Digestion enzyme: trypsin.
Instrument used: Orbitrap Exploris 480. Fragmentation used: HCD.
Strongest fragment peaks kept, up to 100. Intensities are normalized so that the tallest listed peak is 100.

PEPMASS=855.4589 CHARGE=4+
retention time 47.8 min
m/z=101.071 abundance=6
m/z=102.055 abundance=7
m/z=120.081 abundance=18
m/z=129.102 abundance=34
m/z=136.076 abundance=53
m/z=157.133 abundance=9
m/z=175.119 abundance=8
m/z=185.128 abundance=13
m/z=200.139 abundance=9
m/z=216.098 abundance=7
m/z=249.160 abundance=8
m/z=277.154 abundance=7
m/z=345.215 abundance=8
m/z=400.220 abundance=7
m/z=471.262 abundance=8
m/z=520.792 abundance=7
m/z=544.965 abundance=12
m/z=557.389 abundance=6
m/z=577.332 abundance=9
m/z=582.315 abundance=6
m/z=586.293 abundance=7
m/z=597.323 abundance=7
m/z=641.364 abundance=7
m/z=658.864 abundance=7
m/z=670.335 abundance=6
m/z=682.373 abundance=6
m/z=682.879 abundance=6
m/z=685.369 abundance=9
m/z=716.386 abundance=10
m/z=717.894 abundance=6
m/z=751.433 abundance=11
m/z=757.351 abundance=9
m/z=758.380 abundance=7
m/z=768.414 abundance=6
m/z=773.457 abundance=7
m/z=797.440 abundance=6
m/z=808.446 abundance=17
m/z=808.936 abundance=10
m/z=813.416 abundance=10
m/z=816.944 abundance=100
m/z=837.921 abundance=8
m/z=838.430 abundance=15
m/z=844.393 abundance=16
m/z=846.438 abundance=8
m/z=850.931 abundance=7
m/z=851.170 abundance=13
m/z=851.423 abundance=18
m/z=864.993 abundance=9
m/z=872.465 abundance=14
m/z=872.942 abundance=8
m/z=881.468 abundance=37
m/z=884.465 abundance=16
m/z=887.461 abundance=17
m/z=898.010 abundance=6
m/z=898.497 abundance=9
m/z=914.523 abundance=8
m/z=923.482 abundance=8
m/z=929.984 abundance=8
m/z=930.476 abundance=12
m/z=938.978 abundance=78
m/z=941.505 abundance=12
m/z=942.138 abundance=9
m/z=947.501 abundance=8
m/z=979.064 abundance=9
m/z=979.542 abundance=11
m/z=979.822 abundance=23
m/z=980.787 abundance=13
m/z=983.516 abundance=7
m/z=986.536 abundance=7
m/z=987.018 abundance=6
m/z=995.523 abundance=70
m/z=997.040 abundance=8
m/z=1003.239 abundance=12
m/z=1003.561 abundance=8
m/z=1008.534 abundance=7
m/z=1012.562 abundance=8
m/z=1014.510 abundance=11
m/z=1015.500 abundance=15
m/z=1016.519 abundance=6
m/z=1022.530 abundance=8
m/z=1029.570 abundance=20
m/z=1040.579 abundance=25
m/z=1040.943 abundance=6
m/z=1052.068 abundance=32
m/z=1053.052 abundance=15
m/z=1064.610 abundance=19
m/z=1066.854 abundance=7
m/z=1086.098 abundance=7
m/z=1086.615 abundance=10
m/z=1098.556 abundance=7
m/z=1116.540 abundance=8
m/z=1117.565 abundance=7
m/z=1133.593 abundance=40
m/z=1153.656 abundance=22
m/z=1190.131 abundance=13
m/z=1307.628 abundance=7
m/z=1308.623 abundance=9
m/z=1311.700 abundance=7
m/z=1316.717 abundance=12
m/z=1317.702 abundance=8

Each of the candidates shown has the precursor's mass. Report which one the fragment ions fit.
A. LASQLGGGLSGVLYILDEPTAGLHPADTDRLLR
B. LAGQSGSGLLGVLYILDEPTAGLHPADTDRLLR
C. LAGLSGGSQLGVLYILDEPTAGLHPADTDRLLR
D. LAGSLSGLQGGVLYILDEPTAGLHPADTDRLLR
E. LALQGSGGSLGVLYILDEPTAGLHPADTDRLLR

Choice A (LASQLGGGLSGVLYILDEPTAGLHPADTDRLLR).

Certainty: probable
Peak assignments:
101.071,imm(Q)
102.055,imm(E)
136.076,imm(Y)
157.133,a2
175.119,y1
185.128,b2
216.098,internal SQ
249.160,internal LY-CO
277.154,internal LY
400.220,b4
471.262,y8-H2O++
544.965,y15+++
557.389,y4
597.323,y10++
682.373,y12++
682.879,y12++ 13C
717.894,y13++
768.414,y14++
773.457,y6
797.440,b9
816.944,y15++
872.465,y16-H2O++
872.942,y16-NH3++
881.468,y16++
923.482,b11-H2O
929.984,y17-H2O++
930.476,y17-NH3++
938.978,y17++
941.505,b11
987.018,y18-NH3++
995.523,y18++
1040.579,b12
1052.068,y19++
1133.593,y20++
1153.656,b13
1190.131,y21++
1311.700,y24++
1316.717,b14
Further peaks fit a co-eluting peptide: ENAHQELGYDVFNKVIADMKTMAQVDQAPR, 4+, precursor 855.42. Ions: y5 586.293, y7 813.416, y9 1015.500, y10 1116.540